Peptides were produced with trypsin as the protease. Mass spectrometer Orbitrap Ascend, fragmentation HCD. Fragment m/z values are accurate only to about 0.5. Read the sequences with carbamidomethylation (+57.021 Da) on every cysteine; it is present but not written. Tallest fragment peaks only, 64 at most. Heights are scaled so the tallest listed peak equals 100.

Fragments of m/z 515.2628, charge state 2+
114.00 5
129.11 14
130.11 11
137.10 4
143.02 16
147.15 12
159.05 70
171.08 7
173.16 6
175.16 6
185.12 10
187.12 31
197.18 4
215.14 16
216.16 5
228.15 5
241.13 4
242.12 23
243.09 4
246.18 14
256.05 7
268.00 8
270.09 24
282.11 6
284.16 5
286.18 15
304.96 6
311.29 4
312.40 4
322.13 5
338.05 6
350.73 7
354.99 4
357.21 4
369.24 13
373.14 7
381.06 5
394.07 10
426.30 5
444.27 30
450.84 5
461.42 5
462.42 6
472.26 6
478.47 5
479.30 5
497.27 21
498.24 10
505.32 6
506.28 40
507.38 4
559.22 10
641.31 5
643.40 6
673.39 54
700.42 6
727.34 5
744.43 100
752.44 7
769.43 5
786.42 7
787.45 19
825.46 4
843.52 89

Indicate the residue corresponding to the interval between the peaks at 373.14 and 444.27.
The spacing of 71.13 matches alanine (A), whose residue mass is 71.04.

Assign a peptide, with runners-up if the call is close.
SVVANDASTR[+10.0083] (confident)

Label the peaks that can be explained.
185.12,y1
373.14,y3
444.27,y4
559.22,y5
673.39,y6
744.43,y7
843.52,y8
187.12,b2
357.21,b4
426.30,y4-H2O
825.46,y8-H2O
159.05,a2
286.18,y2 or b3
506.28,precursor-H2O^2+

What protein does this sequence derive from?
tRNA (guanine(26)-N(2))-dimethyltransferase (TRMT1, Q9NXH9), residues 179 to 188.

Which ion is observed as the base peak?
m/z 744.43 is y7: the last 7 residues (ANDASTR), charge 1+.

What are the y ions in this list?
y1, y3, y4, y5, y6, y7 and y8.